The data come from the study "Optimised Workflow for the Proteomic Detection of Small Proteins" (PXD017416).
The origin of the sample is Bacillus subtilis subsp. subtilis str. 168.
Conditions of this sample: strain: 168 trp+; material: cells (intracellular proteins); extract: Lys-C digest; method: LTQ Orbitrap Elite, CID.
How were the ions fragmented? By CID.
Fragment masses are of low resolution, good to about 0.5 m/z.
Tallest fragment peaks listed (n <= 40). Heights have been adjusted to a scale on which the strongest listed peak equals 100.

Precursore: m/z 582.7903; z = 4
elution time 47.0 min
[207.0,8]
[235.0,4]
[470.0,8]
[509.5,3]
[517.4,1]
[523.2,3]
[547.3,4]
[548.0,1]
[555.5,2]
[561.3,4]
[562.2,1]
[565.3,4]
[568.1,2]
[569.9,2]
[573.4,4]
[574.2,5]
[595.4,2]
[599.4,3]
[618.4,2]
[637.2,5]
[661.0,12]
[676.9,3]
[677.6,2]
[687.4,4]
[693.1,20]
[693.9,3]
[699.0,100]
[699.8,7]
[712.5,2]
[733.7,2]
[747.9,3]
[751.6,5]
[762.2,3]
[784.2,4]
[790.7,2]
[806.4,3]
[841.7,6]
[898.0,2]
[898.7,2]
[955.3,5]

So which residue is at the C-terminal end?
Lysine, written K.

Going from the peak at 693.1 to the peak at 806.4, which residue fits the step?
The peaks are 113.3 apart, matching leucine or isoleucine (L/I) with residue mass 113.1.

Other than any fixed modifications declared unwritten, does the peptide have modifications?
No modification to report.

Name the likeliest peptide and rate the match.
SFNANLDTLYRQVIMDHYK
P(correct): 99%

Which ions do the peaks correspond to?
207.0: a2+, 235.0: b2+, 661.0: y16+++, 676.9: y10++, 693.1: y5+, 699.0: y17+++, 762.2: b7+, 806.4: y6+, 841.7: y13++